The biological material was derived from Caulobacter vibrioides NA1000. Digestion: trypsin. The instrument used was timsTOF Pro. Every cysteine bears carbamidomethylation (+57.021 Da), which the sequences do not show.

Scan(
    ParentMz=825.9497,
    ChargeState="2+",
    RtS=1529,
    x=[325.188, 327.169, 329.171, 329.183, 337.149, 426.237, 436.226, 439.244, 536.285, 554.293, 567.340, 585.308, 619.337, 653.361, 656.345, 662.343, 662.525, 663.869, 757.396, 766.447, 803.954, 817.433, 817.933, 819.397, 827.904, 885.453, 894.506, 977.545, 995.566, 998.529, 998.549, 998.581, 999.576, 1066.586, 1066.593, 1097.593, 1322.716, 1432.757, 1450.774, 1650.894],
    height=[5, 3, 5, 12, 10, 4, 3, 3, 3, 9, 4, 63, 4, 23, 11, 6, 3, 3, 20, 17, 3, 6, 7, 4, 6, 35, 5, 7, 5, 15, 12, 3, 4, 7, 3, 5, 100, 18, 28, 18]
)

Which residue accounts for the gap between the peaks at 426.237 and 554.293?
The gap equals 128.056 and corresponds to glutamine (Q), which has a residue mass of 128.059.

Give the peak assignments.
585.308: y5, 656.345: y6 +A, 757.396: y7 +T, 885.453: y8 +Q, 998.529: y9 +I, 1097.593: y10 +V, 1322.716: y12 +PQ, 1450.774: y13 +Q, 329.183: b3 +TVQ, 426.237: b4 +P, 554.293: b5 +Q, 653.361: b6 +V, 766.447: b7 +I, 894.506: b8 +Q, 995.566: b9 +T, 1066.586: b10 +A, 1432.757: y13-H2O, 536.285: b5-H2O, 977.545: b9-H2O, 817.433: p-NH3++, 1650.894: p, 325.188: internal-VQP, 327.169: internal-TAPG, 817.933: p-NH3++ iso1

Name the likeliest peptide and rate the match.
TVQPQVIQTAPGQQR (very high)